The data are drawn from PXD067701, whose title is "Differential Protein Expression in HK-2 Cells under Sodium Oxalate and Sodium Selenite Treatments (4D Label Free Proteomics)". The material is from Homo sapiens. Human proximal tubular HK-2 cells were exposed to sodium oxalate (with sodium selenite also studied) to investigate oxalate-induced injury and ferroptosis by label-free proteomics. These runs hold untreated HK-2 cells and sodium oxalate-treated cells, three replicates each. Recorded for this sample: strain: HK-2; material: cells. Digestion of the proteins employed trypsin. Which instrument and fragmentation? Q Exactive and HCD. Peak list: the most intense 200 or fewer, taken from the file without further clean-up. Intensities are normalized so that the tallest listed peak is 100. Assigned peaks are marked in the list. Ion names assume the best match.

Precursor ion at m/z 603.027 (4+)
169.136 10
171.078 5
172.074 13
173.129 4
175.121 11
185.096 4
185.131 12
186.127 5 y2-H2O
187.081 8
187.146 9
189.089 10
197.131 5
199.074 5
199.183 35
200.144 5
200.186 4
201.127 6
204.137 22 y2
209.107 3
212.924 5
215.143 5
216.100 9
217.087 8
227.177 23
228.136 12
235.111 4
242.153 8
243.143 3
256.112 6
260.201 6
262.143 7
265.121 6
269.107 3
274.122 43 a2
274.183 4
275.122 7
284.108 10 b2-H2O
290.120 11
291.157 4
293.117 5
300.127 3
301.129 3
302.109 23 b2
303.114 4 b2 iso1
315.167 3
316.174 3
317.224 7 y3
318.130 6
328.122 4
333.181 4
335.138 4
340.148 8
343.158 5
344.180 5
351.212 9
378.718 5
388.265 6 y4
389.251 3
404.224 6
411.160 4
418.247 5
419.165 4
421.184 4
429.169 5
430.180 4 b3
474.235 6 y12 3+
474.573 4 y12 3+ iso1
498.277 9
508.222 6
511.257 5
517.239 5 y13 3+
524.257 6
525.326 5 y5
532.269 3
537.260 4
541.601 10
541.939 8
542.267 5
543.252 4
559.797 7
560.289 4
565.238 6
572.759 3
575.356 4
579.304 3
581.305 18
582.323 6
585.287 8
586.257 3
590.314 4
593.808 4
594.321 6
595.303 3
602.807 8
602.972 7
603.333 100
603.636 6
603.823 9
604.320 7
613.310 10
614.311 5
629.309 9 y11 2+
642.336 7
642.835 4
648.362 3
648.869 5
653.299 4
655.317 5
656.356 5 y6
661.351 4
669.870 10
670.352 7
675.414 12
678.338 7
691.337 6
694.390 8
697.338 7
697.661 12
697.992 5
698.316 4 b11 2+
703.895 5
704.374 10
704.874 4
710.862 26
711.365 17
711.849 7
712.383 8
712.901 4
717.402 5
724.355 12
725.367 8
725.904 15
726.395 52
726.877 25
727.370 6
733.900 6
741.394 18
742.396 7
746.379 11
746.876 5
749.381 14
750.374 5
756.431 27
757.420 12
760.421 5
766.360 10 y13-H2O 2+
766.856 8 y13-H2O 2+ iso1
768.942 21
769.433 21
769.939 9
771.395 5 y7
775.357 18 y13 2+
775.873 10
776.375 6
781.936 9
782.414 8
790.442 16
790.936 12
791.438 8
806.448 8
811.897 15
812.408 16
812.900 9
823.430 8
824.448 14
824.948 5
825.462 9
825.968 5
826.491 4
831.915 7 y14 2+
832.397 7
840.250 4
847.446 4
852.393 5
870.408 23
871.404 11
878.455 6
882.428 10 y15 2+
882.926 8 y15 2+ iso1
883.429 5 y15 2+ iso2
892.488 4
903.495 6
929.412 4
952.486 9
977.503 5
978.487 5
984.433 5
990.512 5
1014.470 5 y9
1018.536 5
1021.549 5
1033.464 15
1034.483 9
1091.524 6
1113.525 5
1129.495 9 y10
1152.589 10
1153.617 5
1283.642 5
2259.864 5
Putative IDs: {"DWQSETIEYKDDQDMHALGK": 0.90}
Modifications: none
Molecular formula: C103H153N27O38S
Backbone bonds with an ion: 15 of 19
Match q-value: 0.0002
Organism: Homo sapiens
Order not shown by the fragments: D1-W2, S4-E5, D12-Q13, G19-K20
Apparently also in the isolation window: AIMAHMTVEEIYKDR/3 at m/z 602.97, with y1 (175.121) | b2 (185.131) | b3 (316.174) | y3 (418.247) | y5 (694.390) | y7 (952.486) | b10 (1113.525) | y10 (1283.642)